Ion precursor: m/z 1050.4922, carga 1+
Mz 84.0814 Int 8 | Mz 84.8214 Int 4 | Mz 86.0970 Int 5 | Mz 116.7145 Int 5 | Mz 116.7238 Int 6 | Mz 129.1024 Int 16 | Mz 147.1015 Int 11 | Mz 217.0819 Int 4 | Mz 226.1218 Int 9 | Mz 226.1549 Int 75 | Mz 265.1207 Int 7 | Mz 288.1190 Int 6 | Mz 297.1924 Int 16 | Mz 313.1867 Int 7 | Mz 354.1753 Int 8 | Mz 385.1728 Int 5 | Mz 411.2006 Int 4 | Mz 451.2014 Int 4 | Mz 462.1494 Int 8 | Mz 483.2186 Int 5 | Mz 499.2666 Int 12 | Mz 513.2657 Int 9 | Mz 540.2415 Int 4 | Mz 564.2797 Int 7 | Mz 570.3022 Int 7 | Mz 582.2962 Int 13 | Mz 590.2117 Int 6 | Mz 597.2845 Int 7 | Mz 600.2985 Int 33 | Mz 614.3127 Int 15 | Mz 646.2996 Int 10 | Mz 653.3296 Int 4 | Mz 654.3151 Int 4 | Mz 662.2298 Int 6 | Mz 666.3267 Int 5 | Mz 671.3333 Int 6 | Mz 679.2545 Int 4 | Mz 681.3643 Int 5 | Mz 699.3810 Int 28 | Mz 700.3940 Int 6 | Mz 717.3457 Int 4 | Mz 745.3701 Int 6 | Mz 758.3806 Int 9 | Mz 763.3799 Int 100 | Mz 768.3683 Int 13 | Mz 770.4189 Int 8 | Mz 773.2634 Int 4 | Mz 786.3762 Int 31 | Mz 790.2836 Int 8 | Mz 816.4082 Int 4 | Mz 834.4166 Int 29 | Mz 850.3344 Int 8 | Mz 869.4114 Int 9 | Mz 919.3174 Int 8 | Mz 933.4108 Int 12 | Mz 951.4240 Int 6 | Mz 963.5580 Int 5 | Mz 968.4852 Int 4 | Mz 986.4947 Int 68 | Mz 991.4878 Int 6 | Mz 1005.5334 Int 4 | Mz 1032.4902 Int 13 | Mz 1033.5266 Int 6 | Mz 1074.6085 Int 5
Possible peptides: {"SEAPKSWM(ox)V": "near certain"}
Elemental formula: C46H71N11O15S; Calculated mass: 1049.4852 Da; Mass error: -0.2 ppm; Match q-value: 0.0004; Protein's organism: Homo sapiens; Observed mass: 1049.485 Da; Stretches of unproven order: S1-E2
Assignments:
- immonium K-NH3, 84.08
- b2, 217.08
- y2, 265.12
- b3, 288.12
- internal-APK, 297.19
- internal-PKS, 313.19
- b4, 385.17
- y3, 451.20
- internal-PKSW, 499.27
- b5, 513.27
- b6, 600.30
- internal-PKSWM(ox), 646.30
- y5, 666.33
- y6-CH4SO, 699.38
- y6-H2O, 745.37
- a7, 758.38
- y6, 763.38
- b7-H2O, 768.37
- y7-CH4SO, 770.42
- b7, 786.38
- y7-H2O, 816.41
- y7, 834.42
- b8-CH4SO, 869.41
- b8, 933.41
- parent-CH4SO, 986.49
- parent-H2O, 1032.49

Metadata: Material from Homo sapiens was analysed. Conditions of this sample: strain: HMy2.C1R transfected with HLA-B*40:02; material: B lymphoblastoid cells; extract: HLA class I-bound peptides (W6/32 immunoaffinity, acid elution). The analysis was done without digesting the sample with a protease. The fragmentation method was HCD, and the measurements were made on Q Exactive.